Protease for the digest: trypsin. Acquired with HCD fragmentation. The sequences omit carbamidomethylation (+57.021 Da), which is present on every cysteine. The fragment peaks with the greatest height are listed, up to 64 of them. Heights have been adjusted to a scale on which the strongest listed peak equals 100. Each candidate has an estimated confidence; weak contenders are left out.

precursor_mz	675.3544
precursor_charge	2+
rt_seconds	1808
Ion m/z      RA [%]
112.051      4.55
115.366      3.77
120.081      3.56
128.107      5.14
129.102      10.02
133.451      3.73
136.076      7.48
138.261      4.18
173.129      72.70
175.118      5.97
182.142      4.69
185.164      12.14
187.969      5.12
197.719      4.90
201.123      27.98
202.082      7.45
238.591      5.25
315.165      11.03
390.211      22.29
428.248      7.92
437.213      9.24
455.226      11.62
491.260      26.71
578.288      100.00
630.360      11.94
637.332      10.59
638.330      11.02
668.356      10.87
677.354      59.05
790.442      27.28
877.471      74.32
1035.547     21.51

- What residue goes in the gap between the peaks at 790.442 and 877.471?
  It works out to 87.029, which fits serine (S) (residue mass 87.032).

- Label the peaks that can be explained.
  y5: 578.288
y8: 877.471
a2: 173.129
y6: 677.354
b2: 201.123
y7: 790.442
y4: 491.260
y3: 390.211
y10: 1035.547
b5-H2O: 455.226
b3: 315.165
NS internal: 202.082
y1: 175.118

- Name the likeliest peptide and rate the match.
  SINSASLVSTSQR
Posterior probability: 0.99

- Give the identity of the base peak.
  You are looking at y5 at m/z 578.288, which corresponds to the last 5 residues (STSQR), charge 1+.

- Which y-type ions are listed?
  y1, y3, y4, y5, y6, y7, y8 and y10.

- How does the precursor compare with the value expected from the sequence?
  -0.3 ppm, based on a calculated m/z of 675.3546.